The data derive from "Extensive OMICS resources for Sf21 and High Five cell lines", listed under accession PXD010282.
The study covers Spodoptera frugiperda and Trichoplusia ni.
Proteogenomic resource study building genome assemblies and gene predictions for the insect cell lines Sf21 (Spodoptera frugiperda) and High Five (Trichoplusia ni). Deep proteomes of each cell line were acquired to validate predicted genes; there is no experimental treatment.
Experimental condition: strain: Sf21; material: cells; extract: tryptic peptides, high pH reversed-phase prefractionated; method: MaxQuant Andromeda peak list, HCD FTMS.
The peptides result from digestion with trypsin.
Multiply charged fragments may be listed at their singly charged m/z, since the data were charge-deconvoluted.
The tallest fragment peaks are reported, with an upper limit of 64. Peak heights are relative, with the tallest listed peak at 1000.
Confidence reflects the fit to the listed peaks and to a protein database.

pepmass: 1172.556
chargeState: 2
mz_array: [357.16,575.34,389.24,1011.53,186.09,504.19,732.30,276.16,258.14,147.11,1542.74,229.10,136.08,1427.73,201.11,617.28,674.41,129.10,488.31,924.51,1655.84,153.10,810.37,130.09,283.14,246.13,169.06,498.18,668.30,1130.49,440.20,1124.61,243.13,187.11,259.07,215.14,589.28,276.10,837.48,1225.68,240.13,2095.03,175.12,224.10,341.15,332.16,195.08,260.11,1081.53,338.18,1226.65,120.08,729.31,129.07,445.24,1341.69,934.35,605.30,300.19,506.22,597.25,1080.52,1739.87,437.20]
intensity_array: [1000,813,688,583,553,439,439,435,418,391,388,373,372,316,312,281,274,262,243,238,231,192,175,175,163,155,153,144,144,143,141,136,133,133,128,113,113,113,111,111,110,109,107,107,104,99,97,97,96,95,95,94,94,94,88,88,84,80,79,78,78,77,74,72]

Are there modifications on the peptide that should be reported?
Yes, oxidation on M6.

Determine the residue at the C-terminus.
K = lysine.

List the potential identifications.
- GQPMQM[Oxidation]LDSDTISSYVSVIEK	85%
- GQPM[Oxidation]QMLDSDTISSYVSVIEK	10%

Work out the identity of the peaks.
- y1, 147.11
- y2, 276.16
- y3, 389.24
- y4, 488.31
- y5, 575.34
- y6, 674.41
- y7, 837.48
- y8, 924.51
- y9, 1011.53
- y10, 1124.61
- y11, 1225.68
- y13, 1427.73
- y14, 1542.74
- y15, 1655.84
- b2, 186.09
- b3, 283.14
- y1-H2O, 129.10
- y1-NH3, 130.09
- y2-H2O, 258.14
- y19-CH4SO, 2095.03
- b2-NH3, 169.06
- int VS, 187.11
- int PM-CO, 201.11
- int TI, 215.14
- int PM, 229.10
- int IE, 243.13
- int MQ, 260.11
- int QM[Oxidation], 276.10
- int SVI, 300.19
- int QPM, 357.16
- int SSYV, 437.20
- int PMQM[Oxidation], 504.19
- int PMQM[Oxidation]L, 617.28
- int PMQM[Oxidation]LD, 732.30
- immonium Y, 136.08

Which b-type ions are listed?
b2 and b3.